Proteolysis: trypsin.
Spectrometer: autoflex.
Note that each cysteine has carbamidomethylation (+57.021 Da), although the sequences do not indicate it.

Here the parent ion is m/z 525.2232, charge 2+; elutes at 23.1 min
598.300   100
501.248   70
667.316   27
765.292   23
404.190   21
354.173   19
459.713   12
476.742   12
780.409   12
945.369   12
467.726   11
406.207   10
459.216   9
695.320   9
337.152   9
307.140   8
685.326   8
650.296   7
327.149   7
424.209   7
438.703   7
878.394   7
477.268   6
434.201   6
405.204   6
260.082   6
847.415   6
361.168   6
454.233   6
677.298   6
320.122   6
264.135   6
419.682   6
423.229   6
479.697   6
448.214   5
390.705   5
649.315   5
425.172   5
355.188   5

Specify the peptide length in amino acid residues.
Its length is 9 residues.

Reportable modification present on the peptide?
Yes - phosphorylation on S4.

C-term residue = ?
The residue is lysine (K).

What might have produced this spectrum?
NGLS[+79.9663]PPPCK, secure, 99%

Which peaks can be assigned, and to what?
y5	598.300
y4	501.248
y6-H3PO4	667.316
y6	765.292
y3	404.190
b4-H3PO4	354.173
y7-H3PO4	780.409
y2	307.140
y7	878.394
y7-H3PO4++	390.705

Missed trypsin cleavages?
None present.

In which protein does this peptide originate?
Epithelial splicing regulatory protein 1 (ESRP1, Q6NXG1), residues 540 to 548.

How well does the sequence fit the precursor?
Calculated m/z: 525.2279; error: -9.0 ppm.